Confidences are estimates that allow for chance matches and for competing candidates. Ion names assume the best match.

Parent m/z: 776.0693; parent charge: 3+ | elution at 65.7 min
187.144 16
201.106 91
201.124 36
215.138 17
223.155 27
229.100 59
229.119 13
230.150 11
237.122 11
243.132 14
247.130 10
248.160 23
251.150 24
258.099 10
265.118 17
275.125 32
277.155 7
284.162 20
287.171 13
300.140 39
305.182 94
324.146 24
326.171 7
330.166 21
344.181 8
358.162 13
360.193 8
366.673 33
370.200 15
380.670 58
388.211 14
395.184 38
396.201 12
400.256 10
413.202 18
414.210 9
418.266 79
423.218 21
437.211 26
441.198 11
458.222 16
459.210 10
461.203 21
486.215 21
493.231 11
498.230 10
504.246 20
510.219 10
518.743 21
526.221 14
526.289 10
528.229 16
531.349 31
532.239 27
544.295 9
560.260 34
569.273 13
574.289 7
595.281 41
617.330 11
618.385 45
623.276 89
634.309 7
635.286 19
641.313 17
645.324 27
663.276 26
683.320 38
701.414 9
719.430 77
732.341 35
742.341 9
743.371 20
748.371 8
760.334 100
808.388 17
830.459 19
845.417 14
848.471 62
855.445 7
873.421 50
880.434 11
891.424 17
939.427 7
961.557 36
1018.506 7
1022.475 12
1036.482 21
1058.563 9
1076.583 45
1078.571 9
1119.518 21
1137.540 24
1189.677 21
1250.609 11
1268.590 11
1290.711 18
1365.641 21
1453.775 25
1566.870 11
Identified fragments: 248.160 y2 +TK; 305.182 y3 +G; 418.266 y4 +L; 531.349 y5 +L; 618.385 y6 +S; 719.430 y7 +T; 848.471 y8 +E; 961.557 y9 +L; 1076.583 y10 +D; 1189.677 y11 +L; 1290.711 y12 +T; 1453.775 y13 +Y; 1566.870 y14 +I; 229.100 b2 +PM; 300.140 b3 +A; 486.215 b4 +W; 623.276 b5 +H; 760.334 b6 +H; 380.670 b6 2+; 873.421 b7 +I; 437.211 b7 2+; 1036.482 b8 +Y; 518.743 b8 2+; 1137.540 b9 +T; 569.273 b9 2+; 1250.609 b10 +L; 1365.641 b11 +D; 683.320 b11 2+; 230.150 y2-H2O; 287.171 y3-H2O; 400.256 y4-H2O; 201.124 y4-NH3 2+; 701.414 y7-H2O; 830.459 y8-H2O; 1058.563 y10-H2O; 1119.518 b9-H2O; 560.260 b9-H2O 2+; 201.106 a2; 458.222 a4; 595.281 a5; 732.341 a6; 187.144 internal-TL-CO; 215.138 internal-TL; 223.155 internal-HI-CO; 229.119 internal-LD; 237.122 internal-YT-CO; 243.132 internal-LE; 247.130 internal-HH-CO; 251.150 internal-HI; 265.118 internal-YT; 275.125 internal-HH; 277.155 internal-IY; 324.146 internal-WH; 326.171 internal-LET-H2O; 330.166 internal-TLD; 344.181 internal-LET; 358.162 internal-DLE; 388.211 internal-HHI; 395.184 internal-AWH; 414.210 internal-HIY; 459.210 internal-DLET; 461.203 internal-WHH; 493.231 internal-YTLD; 526.221 internal-MAWH; 532.239 internal-AWHH; 574.289 internal-WHHI
Candidates, best first:
- PMAWHHIYTLDLETSLLGTK	0.99
Chemical formula: C107H164N26O30S
Monoisotopic mass: 2325.1827 Da
Mass error: +1.4 ppm
Intensity explained: 80%
Bond coverage: 17 of 19
Stretches of unproven order: P1-M2, T19-K20

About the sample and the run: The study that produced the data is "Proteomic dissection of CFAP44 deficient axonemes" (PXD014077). Sampled organism(s): Leishmania mexicana MHOM/GT/2001/U1103. Conditions of this sample: strain: MHOM/GT/2001/U1103 Cas9 T7; material: flagellar skeletons (axonemes) of promastigotes; genotype: parental (Cas9 T7); extract: detergent- and salt-insoluble flagellar skeleton fraction. Proteolysis was carried out with trypsin. Setup: Q Exactive, HCD.